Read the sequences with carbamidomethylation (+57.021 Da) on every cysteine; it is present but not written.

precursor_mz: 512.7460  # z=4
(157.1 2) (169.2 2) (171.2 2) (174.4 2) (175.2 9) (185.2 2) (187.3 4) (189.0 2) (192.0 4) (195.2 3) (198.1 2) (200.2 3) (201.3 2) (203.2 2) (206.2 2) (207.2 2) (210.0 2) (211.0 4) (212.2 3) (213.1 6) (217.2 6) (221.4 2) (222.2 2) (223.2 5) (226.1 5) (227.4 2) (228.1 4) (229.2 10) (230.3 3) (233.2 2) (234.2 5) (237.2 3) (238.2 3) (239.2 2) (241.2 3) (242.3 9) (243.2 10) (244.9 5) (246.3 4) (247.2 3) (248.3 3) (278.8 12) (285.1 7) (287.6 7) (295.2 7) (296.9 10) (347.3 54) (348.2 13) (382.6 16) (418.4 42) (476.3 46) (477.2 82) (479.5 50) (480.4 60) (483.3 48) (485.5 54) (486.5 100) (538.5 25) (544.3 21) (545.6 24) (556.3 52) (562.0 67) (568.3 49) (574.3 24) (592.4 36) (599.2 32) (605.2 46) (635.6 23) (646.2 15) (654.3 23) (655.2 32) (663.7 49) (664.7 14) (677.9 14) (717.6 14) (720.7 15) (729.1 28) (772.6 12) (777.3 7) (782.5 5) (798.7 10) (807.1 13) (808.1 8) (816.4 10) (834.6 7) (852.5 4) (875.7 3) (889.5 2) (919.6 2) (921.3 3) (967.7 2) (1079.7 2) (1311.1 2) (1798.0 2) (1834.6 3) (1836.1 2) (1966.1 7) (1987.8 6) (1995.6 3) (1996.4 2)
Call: unknown
Neutral mass: 2046.955 Da

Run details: Source organism: Arabidopsis thaliana. Digestion enzyme: trypsin. Instrument of acquisition: LTQ Orbitrap Velos. Fragment m/z values are accurate only to about 0.5.